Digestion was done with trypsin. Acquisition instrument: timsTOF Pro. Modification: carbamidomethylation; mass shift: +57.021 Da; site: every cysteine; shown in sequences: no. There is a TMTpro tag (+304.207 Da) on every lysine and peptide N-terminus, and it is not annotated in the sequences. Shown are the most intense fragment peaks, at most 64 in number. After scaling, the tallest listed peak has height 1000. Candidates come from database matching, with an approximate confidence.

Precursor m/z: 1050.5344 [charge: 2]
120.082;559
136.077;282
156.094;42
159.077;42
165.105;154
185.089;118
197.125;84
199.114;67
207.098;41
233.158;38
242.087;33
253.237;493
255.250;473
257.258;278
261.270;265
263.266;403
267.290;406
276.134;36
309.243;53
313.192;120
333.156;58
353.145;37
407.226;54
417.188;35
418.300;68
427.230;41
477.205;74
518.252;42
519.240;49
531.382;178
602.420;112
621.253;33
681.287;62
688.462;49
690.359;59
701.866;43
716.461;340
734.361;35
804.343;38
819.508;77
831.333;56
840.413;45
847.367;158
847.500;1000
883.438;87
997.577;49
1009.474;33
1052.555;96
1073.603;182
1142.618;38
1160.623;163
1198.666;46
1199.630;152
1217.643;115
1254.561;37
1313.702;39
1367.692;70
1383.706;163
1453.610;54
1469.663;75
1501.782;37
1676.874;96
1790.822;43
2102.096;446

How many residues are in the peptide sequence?
The peptide is 16 residues long.

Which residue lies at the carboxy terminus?
Residue: leucine or isoleucine (L/I).

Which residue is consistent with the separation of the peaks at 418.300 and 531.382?
gap=113.082; residue=leucine or isoleucine (L/I); residue mass=113.084

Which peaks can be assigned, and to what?
407.23 → y3 +FQL
418.30 → b1 +L
531.38 → b2 +I
602.42 → b3 +A
716.46 → b4 +N
847.50 → b5 +M
1073.60 → b7 +PE
1160.62 → b8 +S
1217.64 → b9 +G
518.25 → y4-H2O
519.24 → y4-NH3
1009.47 → y9-H2O
1142.62 → b8-H2O
1199.63 → b9-H2O
1383.71 → b11-H2O
688.46 → a4
819.51 → a5
276.13 → internal-FQ
120.08 → imm(F)
136.08 → imm(Y)

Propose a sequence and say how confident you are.
LIANMPESGPSYEFQL
Posterior probability: 99%

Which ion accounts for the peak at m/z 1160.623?
The signal at m/z 1160.623 corresponds to b8, namely the first 8 residues (LIANMPES), charge 1+.

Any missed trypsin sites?
No missed cleavages.

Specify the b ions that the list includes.
b1, b2, b3, b4, b5, b7, b8 and b9.